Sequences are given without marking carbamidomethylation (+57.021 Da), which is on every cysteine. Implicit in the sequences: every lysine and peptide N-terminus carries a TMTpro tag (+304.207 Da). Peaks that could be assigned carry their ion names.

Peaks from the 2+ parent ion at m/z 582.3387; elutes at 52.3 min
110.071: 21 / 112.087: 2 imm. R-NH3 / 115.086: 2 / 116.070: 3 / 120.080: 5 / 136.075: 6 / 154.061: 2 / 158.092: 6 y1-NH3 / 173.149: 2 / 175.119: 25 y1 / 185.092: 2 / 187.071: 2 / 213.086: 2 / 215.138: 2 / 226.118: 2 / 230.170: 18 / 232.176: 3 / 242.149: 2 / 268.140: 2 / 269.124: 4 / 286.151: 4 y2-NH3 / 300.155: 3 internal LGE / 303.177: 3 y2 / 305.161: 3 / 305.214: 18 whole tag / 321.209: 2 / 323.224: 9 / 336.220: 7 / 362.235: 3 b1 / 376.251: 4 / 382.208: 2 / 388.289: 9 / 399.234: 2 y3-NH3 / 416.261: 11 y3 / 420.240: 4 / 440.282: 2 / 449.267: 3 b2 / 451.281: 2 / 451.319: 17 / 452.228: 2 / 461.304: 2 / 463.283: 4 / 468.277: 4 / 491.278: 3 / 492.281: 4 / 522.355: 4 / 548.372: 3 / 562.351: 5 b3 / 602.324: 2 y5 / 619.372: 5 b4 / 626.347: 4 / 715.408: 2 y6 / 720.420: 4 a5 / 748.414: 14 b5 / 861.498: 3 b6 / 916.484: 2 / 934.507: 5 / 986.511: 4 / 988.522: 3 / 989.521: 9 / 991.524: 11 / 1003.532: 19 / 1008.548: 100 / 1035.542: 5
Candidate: GSLGELQR
How sure: 99%
Chemical formula: C43[13C]7H87N13[15N]2O16
Calculated mass: 1162.6631 Da
Precursor error: -0.2 ppm
Intensity explained: 26%
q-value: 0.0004
Neutral mass: 1162.663 Da
Stretches of unproven order: none

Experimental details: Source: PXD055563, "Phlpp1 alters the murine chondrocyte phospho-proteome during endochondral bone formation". The biological material was derived from Mus musculus. Sample details: material: chondrocytes; extract: total protein (unenriched); fraction: 11. The digestion used trypsin. MS/MS acquired on Orbitrap Fusion Lumos.